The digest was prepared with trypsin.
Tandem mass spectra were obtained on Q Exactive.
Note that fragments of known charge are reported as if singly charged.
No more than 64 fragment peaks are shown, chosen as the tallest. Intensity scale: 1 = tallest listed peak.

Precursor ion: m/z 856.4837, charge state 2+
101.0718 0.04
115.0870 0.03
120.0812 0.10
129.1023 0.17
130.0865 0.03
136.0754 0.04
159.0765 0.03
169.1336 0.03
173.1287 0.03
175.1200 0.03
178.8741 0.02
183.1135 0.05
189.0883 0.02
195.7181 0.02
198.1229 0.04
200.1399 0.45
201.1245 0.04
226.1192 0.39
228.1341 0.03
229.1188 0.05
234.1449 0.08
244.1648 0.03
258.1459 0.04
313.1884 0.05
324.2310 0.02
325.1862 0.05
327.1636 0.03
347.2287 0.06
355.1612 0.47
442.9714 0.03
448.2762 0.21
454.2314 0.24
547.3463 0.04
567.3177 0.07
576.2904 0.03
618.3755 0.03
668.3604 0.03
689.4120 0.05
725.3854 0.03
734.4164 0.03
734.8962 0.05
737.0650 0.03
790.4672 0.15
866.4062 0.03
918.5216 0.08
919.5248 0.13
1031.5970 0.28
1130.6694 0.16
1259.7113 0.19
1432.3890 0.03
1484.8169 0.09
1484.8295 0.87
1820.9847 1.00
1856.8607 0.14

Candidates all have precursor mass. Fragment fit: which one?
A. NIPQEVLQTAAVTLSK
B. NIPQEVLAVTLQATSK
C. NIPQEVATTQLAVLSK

A fits best. Compare the matched b and y ions: 14 for A, 8 for B and 8 for C.

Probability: 0.99
Ion assignments: 234.1449 y2, 347.2287 y3, 448.2762 y4, 547.3463 y5, 618.3755 y6, 689.4120 y7, 790.4672 y8, 918.5216 y9, 1031.5970 y10, 1130.6694 y11, 1259.7113 y12, 1484.8295 y14, 228.1341 b2, 325.1862 b3, 129.1023 y1-H2O, 130.0865 y1-NH3, 734.4164 y14-NH3^2, 200.1399 a2, 173.1287 internal-VT-CO, 183.1135 internal-VT-H2O, 198.1229 internal-PQ-CO, 201.1245 internal-VT, 226.1192 internal-PQ, 229.1188 internal-EV, 355.1612 internal-PQE, 454.2314 internal-PQEV, 101.0718 immonium Q